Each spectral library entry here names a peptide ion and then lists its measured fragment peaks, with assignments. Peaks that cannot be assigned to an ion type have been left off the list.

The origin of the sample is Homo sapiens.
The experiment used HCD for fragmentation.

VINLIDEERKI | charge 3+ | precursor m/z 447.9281
185.164 100 a2
199.180 9 int. LI-CO
200.139 74 y3-NH3^2+
213.159 20 b2
227.174 3 int. LI
228.134 60 int. IN
327.202 8 b3
328.688 3 y5-H2O^2+
337.694 3 y5^2+
341.217 23 int. INL
395.207 5 y6^2+
416.295 8 y3
451.749 23 y7^2+
508.291 21 y8^2+
545.340 14 y4
556.800 14 y9-NH3^2+
565.312 60 y9^2+
621.854 28 y10^2+
656.373 5 y5-H2O
674.380 26 y5
771.393 9 y6-H2O
772.386 6 y6-NH3
789.406 92 y6
902.491 82 y7
1015.575 11 y8
Reliability: very high

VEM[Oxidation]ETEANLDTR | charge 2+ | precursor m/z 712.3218
175.119 7 y1
201.123 9 a2
229.118 10 b2
259.074 11 int. EM[Oxidation]-H2O
276.166 100 y2
277.085 24 int. EM[Oxidation]
391.190 7 y3
618.321 34 y5
689.358 36 y6
818.395 27 y7
919.445 38 y8
1048.490 30 y9
Reliability: very high